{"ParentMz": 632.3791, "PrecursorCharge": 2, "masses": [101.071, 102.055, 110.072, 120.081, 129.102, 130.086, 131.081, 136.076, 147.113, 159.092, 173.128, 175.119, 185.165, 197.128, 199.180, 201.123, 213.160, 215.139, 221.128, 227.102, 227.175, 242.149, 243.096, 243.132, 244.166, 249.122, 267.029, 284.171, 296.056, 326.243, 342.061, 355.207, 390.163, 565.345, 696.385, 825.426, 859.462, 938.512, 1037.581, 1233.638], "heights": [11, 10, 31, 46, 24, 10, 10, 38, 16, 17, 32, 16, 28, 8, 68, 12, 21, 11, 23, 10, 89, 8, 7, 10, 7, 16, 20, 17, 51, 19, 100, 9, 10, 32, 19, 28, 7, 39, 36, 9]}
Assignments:
- 147.113: y1
- 284.171: y2
- 355.207: y3
- 565.345: y5
- 696.385: y6
- 825.426: y7
- 938.512: y8
- 1037.581: y9
- 227.175: b2
- 326.243: b3
- 129.102: y1-H2O
- 130.086: y1-NH3
- 199.180: a2
- 185.165: int(LV-CO)
- 213.160: int(LV)
- 215.139: int(LE-CO)
- 243.132: int(LE)
- 102.055: Imm-E
- 110.072: Imm-H
Candidate: LLVLEMPLAHK [very high]
Mods: none; Molecular formula: C59H102N14O14S; Share of listed intensity explained: 53%; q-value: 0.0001; Protein's organism: Danio rerio; Order not shown by the fragments: P7-L8

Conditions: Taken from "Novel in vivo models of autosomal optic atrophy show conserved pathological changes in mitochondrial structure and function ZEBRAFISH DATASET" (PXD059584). The sample under study is from Danio rerio. Recorded for this sample: material: larval heads. Digestion was done with trypsin. Instrument for these spectra: Q Exactive. Charge deconvolution was applied to those fragments whose charge was readable.